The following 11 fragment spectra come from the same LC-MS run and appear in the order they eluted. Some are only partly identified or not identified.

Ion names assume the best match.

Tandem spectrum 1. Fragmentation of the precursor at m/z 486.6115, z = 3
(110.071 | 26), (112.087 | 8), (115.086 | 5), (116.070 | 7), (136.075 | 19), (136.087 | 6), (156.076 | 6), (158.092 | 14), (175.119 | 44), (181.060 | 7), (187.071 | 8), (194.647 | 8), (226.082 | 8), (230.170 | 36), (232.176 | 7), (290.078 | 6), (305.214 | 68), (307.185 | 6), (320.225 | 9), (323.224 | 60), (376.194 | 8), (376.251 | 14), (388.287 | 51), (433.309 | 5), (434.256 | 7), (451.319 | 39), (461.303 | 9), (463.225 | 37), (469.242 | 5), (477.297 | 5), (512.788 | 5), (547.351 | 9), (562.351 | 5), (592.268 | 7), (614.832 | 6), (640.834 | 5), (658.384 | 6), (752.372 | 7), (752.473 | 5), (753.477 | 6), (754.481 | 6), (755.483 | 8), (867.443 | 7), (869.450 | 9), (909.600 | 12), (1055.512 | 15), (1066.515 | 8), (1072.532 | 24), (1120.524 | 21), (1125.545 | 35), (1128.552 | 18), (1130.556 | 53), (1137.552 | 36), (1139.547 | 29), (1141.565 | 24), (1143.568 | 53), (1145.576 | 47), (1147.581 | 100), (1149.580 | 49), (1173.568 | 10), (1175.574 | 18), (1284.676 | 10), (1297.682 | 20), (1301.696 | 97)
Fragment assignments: 175.119 [y1 +R] | 376.194 [y4 +GGS] | 463.225 [y5 +S] | 592.268 [y6 +E] | 512.788 [y7++ +K(+304.21)] | 434.256 [b1 +(+304.21)-E] | 158.092 [y1-NH3] | 112.087 [Imm-R-NH3] | 305.214 [tag ion]
Peptide call: (+304.21)-EK(+304.21)ESGGSR (confidence 55%); or (+304.21)-EEK(+304.21)SSNR (confidence 30%)
The evidence is split between these peptides.

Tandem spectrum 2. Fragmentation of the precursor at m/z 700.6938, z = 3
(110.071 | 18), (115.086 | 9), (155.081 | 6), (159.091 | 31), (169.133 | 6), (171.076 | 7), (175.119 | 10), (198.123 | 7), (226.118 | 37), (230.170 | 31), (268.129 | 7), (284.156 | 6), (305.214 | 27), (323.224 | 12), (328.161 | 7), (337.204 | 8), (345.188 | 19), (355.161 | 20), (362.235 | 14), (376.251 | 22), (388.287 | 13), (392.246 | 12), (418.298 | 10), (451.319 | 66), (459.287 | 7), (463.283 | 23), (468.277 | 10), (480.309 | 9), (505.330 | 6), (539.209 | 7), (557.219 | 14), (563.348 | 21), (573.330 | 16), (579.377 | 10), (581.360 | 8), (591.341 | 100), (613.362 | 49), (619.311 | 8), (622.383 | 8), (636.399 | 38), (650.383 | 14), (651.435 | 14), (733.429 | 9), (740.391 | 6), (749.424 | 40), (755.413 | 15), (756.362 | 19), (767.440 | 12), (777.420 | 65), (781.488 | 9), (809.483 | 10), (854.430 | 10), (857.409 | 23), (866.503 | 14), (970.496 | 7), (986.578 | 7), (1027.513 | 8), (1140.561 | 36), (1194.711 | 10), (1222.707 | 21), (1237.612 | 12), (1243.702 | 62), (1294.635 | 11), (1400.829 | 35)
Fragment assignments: 451.319 [y1 +K(+304.21)] | 579.377 [y2 +Q] | 636.399 [y3 +G] | 767.440 [y4 +M] | 376.251 [b1 +(+304.21)-A] | 463.283 [b2 +S] | 591.341 [b3 +Q] | 777.420 [b4 +W] | 749.424 [y4-H2O] | 573.330 [b3-H2O] | 563.348 [a3] | 355.161 [internal-PQE] | 557.219 [internal-PQESD] | 159.091 [Imm-W] | 305.214 [tag ion]
Peptide call: (+304.21)-ASQWPQESDMGQK(+304.21) (confidence 99%)
Theoretical neutral mass: 2099.0603 Da | Error: -0.3 ppm

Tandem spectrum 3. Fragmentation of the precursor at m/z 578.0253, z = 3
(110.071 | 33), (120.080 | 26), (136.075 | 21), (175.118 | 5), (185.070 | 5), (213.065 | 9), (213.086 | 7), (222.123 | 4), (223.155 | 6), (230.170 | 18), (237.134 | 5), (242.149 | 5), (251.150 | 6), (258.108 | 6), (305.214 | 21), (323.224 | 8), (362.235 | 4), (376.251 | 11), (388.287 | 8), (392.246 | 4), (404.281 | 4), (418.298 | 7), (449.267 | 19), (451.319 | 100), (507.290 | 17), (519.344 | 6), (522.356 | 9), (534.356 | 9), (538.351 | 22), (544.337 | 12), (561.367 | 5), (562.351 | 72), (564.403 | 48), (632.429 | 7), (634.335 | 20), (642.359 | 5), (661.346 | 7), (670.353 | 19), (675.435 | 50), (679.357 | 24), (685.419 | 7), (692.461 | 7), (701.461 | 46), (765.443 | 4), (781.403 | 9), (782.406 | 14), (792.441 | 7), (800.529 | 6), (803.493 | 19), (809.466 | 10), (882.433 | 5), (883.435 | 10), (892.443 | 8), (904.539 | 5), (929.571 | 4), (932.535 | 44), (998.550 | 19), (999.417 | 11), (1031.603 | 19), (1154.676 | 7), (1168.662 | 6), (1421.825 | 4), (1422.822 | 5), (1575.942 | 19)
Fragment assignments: 451.319 [y1 +K(+304.21)] | 564.403 [y2 +L] | 701.461 [y3 +H] | 800.529 [y4 +V] | 929.571 [y5 +E] | 362.235 [b1 +(+304.21)-G] | 449.267 [b2 +S] | 562.351 [b3 +I] | 675.435 [b4 +L] | 803.493 [b5 +Q] | 932.535 [b6 +E] | 1031.603 [b7 +V] | 1168.662 [b8 +H] | 544.337 [b3-H2O] | 534.356 [a3] | 904.539 [a6] | 223.155 [internal-HL-CO] | 237.134 [internal-VH] | 242.149 [internal-LQ] | 251.150 [internal-HL] | 258.108 [internal-QE] | 110.071 [Imm-H] | 305.214 [tag ion]
Peptide call: (+304.21)-GSILQEVHLK(+304.21) (confidence 99%)
Theoretical neutral mass: 1731.0540 Da | Error: +0.0 ppm

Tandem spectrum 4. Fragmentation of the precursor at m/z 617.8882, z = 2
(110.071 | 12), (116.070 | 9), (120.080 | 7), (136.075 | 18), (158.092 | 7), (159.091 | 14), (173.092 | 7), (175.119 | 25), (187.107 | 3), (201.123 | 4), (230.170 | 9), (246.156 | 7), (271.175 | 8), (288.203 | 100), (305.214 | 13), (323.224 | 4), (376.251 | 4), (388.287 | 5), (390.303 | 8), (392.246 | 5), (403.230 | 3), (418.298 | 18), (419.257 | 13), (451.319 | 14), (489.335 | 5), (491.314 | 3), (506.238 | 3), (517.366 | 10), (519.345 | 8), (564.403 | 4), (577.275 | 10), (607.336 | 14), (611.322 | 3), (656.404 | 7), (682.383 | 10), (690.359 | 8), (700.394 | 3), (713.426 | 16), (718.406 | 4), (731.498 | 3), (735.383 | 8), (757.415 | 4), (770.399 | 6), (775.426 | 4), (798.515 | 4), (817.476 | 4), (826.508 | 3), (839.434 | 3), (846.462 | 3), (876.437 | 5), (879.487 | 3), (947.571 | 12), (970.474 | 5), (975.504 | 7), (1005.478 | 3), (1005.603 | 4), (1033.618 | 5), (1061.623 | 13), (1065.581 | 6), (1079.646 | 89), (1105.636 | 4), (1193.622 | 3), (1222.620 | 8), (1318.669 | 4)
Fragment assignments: 175.119 [y1 +R] | 288.203 [y2 +L] | 403.230 [y3 +D] | 718.406 [y6 +TIT] | 817.476 [y7 +V] | 418.298 [b1 +(+304.21)-I] | 517.366 [b2 +V] | 731.498 [b4 +TI] | 947.571 [b6 +TD] | 158.092 [y1-NH3] | 271.175 [y2-NH3] | 700.394 [y6-H2O] | 390.303 [a1] | 305.214 [tag ion]
Peptide call: (+304.21)-IVTITDLR (confidence 99%)
Theoretical neutral mass: 1233.7617 Da | Error: +0.1 ppm
Probable second peptide in the scan: (+304.21)-SSQYLMEVAHDLR/3 at m/z 618.32, with 607.336 [b3] | 611.322 [y5] | 770.399 [b4] | 839.434 [y7] | 970.474 [y8]

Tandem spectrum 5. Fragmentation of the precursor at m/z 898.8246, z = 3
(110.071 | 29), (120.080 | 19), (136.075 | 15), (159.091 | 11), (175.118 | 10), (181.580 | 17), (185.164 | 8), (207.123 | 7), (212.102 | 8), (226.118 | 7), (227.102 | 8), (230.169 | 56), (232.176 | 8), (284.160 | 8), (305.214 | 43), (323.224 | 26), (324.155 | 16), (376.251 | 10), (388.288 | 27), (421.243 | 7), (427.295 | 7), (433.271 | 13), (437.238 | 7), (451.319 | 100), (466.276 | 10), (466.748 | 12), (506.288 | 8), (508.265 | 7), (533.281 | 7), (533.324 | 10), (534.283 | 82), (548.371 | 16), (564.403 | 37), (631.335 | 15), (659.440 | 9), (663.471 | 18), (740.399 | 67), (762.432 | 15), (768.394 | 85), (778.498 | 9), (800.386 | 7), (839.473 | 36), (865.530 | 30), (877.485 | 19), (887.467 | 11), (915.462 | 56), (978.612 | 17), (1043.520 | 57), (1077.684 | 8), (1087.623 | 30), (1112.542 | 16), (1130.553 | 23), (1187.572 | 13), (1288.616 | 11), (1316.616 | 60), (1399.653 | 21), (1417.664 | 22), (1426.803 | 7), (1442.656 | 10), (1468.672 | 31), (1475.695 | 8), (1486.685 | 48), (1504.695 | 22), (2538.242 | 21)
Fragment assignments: 451.319 [y1 +K(+304.21)] | 564.403 [y2 +L] | 663.471 [y3 +V] | 778.498 [y4 +D] | 865.530 [y5 +S] | 433.271 [y5++] | 978.612 [y6 +I] | 1077.684 [y7 +V] | 534.283 [b2 +(+304.21)-DN] | 631.335 [b3 +P] | 768.394 [b4 +H] | 915.462 [b5 +F] | 1043.520 [b6 +Q] | 1130.553 [b7 +S] | 1187.572 [b8 +G] | 1316.616 [b9 +E] | 1417.664 [b10 +T] | 1504.695 [b11 +S] | 1112.542 [b7-H2O] | 1399.653 [b10-H2O] | 1486.685 [b11-H2O] | 800.386 [b12-H2O++] | 506.288 [a2] | 740.399 [a4] | 887.467 [a5] | 1288.616 [a9] | 212.102 [internal-NP] | 110.071 [Imm-H] | 120.080 [Imm-F] | 305.214 [tag ion]
Peptide call: (+304.21)-DNPHFQSGETSIVISDVLK(+304.21) (confidence 99%)
Theoretical neutral mass: 2693.4521 Da | Error: -0.1 ppm

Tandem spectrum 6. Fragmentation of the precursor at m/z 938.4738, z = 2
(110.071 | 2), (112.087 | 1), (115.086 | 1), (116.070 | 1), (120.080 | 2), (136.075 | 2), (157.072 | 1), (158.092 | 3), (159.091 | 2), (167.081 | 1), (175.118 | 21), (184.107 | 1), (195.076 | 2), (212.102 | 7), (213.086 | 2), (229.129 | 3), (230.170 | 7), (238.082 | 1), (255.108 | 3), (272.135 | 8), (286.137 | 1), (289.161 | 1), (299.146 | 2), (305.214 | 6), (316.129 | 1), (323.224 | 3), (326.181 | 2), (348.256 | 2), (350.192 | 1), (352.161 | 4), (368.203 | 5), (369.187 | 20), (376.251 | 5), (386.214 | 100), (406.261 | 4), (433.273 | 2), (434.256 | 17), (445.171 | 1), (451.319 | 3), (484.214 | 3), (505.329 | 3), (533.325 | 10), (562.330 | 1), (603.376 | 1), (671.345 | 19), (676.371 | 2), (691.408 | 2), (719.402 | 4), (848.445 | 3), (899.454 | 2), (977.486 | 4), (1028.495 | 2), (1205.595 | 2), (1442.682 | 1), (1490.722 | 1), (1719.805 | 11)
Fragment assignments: 175.118 [y1 +R] | 289.161 [y2 +N] | 386.214 [y3 +P] | 671.345 [y6 +GLD] | 899.454 [y8 +LD] | 1028.495 [y9 +E] | 1442.682 [y12 +VWE] | 434.256 [b1 +(+304.21)-E] | 533.325 [b2 +V] | 719.402 [b3 +W] | 848.445 [b4 +E] | 977.486 [b5 +E] | 1205.595 [b7 +LD] | 1490.722 [b10 +GLD] | 158.092 [y1-NH3] | 272.135 [y2-NH3] | 368.203 [y3-H2O] | 369.187 [y3-NH3] | 484.214 [y4-NH3] | 406.261 [a1] | 505.329 [a2] | 691.408 [a3] | 184.107 [internal-PN-CO] | 212.102 [internal-PN] | 213.086 [internal-DP] | 286.137 [internal-LDG] | 316.129 [internal-WE] | 445.171 [internal-WEE] | 112.087 [Imm-R-NH3] | 159.091 [Imm-W] | 305.214 [tag ion]
Peptide call: (+304.21)-EVWEELDGLDPNR (confidence 99%)
Theoretical neutral mass: 1874.9335 Da | Error: -0.2 ppm

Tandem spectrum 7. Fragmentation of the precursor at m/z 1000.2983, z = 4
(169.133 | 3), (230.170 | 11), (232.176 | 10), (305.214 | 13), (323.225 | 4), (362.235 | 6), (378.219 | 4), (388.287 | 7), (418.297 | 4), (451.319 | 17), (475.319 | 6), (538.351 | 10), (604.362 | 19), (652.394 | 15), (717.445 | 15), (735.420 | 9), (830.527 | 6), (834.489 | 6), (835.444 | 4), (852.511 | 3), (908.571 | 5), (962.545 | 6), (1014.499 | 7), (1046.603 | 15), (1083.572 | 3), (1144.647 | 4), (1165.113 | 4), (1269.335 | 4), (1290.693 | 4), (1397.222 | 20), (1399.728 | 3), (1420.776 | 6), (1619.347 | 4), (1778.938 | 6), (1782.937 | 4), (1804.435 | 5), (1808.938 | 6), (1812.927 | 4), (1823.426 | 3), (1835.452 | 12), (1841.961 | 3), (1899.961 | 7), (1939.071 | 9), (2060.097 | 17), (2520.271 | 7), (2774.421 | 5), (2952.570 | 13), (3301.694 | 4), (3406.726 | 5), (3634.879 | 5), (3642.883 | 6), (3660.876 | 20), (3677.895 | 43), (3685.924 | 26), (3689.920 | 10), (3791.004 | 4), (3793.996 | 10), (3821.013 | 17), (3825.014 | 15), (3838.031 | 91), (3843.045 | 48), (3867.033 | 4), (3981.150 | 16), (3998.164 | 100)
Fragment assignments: 451.319 [y1 +K(+304.21)] | 538.351 [y2 +S] | 652.394 [y3 +N] | 852.511 [y5 +SL] | 1939.071 [y15] | 2952.570 [y24] | 362.235 [b1 +(+304.21)-G] | 475.319 [b2 +L] | 604.362 [b3 +E] | 717.445 [b4 +I] | 830.527 [b5 +L] | 1046.603 [b7 +TD] | 1420.776 [b10 +MSR] | 2060.097 [b16] | 3998.164 [p] | 305.214 [tag ion]
Peptide call: (+304.21)-GLEILTDMSRPVQLSDRETLLNSATTSLNSK(+304.21) (confidence 90%)
Theoretical neutral mass: 3997.1651 Da | Error: -0.2 ppm

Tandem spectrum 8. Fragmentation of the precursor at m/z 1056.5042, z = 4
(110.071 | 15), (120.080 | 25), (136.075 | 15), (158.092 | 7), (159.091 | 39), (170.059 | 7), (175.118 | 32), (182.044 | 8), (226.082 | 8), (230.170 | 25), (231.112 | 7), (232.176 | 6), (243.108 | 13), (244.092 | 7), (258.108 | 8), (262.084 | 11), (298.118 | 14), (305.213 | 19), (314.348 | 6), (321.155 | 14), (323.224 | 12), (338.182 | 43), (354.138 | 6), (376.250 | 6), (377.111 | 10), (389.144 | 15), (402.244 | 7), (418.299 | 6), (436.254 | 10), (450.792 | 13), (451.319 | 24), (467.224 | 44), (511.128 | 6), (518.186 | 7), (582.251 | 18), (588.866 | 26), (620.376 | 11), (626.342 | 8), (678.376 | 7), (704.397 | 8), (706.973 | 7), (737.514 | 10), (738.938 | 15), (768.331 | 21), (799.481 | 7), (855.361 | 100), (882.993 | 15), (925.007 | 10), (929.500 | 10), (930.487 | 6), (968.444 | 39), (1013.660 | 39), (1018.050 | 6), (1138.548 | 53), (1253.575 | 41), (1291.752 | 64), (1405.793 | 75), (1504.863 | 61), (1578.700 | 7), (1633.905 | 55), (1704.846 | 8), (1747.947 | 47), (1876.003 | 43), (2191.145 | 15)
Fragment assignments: 175.118 [y1 +R] | 338.182 [y2 +Y] | 467.224 [y3 +E] | 582.251 [y4 +D] | 768.331 [y5 +W] | 855.361 [y6 +S] | 968.444 [y7 +I] | 1138.548 [y9 +GL] | 1253.575 [y10 +D] | 737.514 [b1 +(+304.21)-K(+304.21)] | 450.792 [b2++ +Y] | 1013.660 [b3 +I] | 588.866 [b4++ +Y] | 1291.752 [b5 +D] | 1405.793 [b6 +N] | 1504.863 [b7 +V] | 1633.905 [b8 +E] | 1747.947 [b9 +N] | 1876.003 [b10 +Q] | 158.092 [y1-NH3] | 321.155 [y2-NH3] | 929.500 [b10-H2O++] | 226.082 [internal-EN-H2O] | 243.108 [internal-NQ] | 244.092 [internal-EN] | 258.108 [internal-QE] | 262.084 [internal-M(+15.99)N] | 377.111 [internal-DM(+15.99)N] | 389.144 [internal-SWD] | 518.186 [internal-SWDE] | 120.080 [Imm-F] | 136.075 [Imm-Y] | 159.091 [Imm-W] | 305.213 [tag ion]
Peptide call: (+304.21)-K(+304.21)YIYDNVENQWQEFDM(+15.99)NQDGLISWDEYR (confidence 99%)
Theoretical neutral mass: 4221.9875 Da | Error: +0.0 ppm

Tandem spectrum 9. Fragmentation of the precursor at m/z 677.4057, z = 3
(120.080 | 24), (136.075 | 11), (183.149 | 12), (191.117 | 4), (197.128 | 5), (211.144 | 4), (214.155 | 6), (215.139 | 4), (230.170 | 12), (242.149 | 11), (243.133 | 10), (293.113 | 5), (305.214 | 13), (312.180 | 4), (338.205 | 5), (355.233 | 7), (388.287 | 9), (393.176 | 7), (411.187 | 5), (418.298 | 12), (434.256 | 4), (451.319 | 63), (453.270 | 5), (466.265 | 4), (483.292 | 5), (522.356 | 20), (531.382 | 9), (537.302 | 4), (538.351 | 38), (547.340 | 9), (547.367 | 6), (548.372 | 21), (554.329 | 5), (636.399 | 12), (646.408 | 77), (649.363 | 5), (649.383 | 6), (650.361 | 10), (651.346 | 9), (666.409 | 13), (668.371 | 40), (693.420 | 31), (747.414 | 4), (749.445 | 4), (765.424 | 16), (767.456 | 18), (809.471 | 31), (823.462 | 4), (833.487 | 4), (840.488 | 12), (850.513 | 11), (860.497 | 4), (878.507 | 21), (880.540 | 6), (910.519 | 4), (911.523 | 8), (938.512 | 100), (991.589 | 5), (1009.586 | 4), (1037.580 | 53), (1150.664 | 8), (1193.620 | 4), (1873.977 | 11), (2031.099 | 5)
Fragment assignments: 451.319 [y1 +K(+304.21)] | 538.351 [y2 +S] | 666.409 [y3 +Q] | 767.456 [y4 +T] | 880.540 [y5 +L] | 418.298 [b1 +(+304.21)-I] | 531.382 [b2 +L] | 646.408 [b3 +D] | 809.471 [b4 +Y] | 938.512 [b5 +E] | 1037.580 [b6 +V] | 1150.664 [b7 +I] | 649.383 [y3-NH3] | 749.445 [y4-H2O] | 910.519 [a5] | 1009.586 [a6] | 197.128 [internal-LT-H2O] | 215.139 [internal-LT] | 293.113 [internal-YE] | 136.075 [Imm-Y] | 305.214 [tag ion]
Peptide call: (+304.21)-ILDYEVILTQSK(+304.21) (confidence 99%)
Theoretical neutral mass: 2029.1956 Da | Error: -0.2 ppm

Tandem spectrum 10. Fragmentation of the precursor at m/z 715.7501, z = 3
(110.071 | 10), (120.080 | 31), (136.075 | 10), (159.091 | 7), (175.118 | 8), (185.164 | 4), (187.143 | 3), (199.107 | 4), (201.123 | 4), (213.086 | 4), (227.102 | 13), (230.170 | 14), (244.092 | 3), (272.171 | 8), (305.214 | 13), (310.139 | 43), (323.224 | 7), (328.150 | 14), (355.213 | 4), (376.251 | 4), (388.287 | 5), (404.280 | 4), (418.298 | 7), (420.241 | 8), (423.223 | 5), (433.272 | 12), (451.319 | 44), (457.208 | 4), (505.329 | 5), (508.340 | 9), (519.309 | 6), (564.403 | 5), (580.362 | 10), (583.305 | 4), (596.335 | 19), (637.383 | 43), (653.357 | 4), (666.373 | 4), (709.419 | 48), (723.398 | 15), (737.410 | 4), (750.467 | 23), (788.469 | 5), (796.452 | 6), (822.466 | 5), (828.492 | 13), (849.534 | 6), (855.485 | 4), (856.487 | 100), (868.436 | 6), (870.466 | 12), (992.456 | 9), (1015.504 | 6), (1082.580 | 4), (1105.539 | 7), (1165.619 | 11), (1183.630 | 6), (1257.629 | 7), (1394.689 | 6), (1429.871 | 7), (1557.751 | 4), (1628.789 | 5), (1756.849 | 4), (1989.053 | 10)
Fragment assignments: 451.319 [y1 +K(+304.21)] | 580.362 [y2 +E] | 637.383 [y3 +G] | 750.467 [y4 +I] | 849.534 [y5 +V] | 433.272 [b1 +(+304.21)-Q] | 596.335 [b2 +Y] | 709.419 [b3 +L] | 856.487 [b4 +F] | 1082.580 [b6 +PE] | 1183.630 [b7 +T] | 1165.619 [b7-H2O] | 828.492 [a4] | 199.107 [internal-PE-CO] | 227.102 [internal-PE] | 310.139 [internal-PET-H2O] | 328.150 [internal-PET] | 120.080 [Imm-F] | 136.075 [Imm-Y] | 305.214 [tag ion]
Peptide call: (+304.21)-QYLFPETLVIGEK(+304.21) (confidence 99%)
Theoretical neutral mass: 2144.2378 Da | Error: -4.4 ppm

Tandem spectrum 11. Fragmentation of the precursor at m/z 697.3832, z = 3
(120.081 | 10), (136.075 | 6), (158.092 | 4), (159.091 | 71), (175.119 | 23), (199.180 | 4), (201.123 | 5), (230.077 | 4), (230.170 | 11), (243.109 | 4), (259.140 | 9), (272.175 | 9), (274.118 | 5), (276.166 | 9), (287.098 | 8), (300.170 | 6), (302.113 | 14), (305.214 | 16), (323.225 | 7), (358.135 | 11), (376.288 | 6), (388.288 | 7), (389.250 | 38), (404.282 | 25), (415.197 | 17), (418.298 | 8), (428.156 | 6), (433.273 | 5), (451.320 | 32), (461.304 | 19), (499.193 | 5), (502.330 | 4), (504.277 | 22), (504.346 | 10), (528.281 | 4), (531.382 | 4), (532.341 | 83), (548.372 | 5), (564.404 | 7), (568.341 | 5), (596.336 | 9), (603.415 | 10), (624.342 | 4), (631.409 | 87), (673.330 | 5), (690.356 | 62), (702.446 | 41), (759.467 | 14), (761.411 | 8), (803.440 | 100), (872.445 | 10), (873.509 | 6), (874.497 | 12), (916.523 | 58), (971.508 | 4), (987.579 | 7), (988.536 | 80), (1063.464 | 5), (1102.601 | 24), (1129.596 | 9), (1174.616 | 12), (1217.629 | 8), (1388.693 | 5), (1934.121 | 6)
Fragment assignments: 175.119 [y1 +R] | 276.166 [y2 +T] | 389.250 [y3 +I] | 504.277 [y4 +D] | 690.356 [y5 +W] | 803.440 [y6 +I] | 916.523 [y7 +I] | 1102.601 [y8 +W] | 1217.629 [y9 +D] | 1388.693 [y11 +GN] | 404.282 [b1 +(+304.21)-V] | 461.304 [b2 +G] | 532.341 [b3 +A] | 631.409 [b4 +V] | 702.446 [b5 +A] | 759.467 [b6 +G] | 873.509 [b7 +N] | 988.536 [b8 +D] | 1174.616 [b9 +W] | 158.092 [y1-NH3] | 259.140 [y2-NH3] | 673.330 [y5-NH3] | 971.508 [b8-NH3] | 376.288 [a1] | 504.346 [a3] | 603.415 [a4] | 230.077 [internal-ND] | 243.109 [internal-AGN] | 272.175 [internal-WI-CO] | 274.118 [internal-DW-CO] | 287.098 [internal-GND] | 300.170 [internal-WI] | 302.113 [internal-DW] | 358.135 [internal-AGND] | 415.197 [internal-DWI] | 528.281 [internal-DWII] | 159.091 [Imm-W] | 305.214 [tag ion]
Peptide call: (+304.21)-VGAVAGNDWIIWDITR (confidence 99%)
Theoretical neutral mass: 2089.1281 Da | Error: -0.2 ppm

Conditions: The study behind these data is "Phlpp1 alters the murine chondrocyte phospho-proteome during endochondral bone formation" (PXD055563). Source organism: Mus musculus. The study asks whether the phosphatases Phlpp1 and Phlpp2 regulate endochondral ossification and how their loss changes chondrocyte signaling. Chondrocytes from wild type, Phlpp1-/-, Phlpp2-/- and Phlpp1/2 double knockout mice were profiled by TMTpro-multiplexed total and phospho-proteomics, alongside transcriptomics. Cleaved with trypsin. MS used: Orbitrap Fusion Lumos.